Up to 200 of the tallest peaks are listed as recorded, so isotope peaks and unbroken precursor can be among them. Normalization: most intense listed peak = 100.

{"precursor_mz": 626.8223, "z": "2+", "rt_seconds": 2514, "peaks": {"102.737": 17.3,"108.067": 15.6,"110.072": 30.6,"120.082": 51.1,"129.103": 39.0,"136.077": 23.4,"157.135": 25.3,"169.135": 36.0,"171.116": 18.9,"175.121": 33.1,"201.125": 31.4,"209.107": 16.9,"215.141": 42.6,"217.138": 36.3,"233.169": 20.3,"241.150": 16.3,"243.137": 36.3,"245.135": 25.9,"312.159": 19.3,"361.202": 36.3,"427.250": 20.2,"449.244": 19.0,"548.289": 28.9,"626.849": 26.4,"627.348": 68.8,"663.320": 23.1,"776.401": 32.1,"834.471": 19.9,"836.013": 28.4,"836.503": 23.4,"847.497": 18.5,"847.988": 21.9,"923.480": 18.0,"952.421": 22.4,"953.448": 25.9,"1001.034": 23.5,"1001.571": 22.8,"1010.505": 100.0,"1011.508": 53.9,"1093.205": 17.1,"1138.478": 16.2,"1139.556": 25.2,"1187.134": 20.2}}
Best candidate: LESFLDMLRE
Est. probability: 99%
Modified residues: none
Molecular formula: C55H89N13O18S
Calculated monoisotopic mass: 1251.6169 Da
Error: +10.5 ppm
Share of listed intensity explained: 34%
From protein: 2-hydroxyglutaryl-CoA dehydratase, D-component protein (DEACI_0127, A0A8S0WVD0)
Organism: Acididesulfobacillus acetoxydans
Precursor neutral mass: 1251.630 Da
Residues the ladder does not order: M7-E10
Marked peaks: imm. F 120.082; a2 215.141; b2 243.137; b3-H2O 312.159; y4 548.289; y5 663.320; y6 776.401; y7 923.480; y8 1010.505; y8 isotope 1011.508; y9 1139.556

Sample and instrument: Organism of origin: Acididesulfobacillus acetoxydans. Sample details: strain: DSM 29876; material: cells; medium: anoxic basal medium with glycerol and yeast extract; time: mid-exponential phase; treatment: nitrate as electron acceptor (20 mM nitrate). Proteins were cut into peptides with trypsin. Fragmentation was carried out by HCD, with Orbitrap Exploris 480 as the instrument.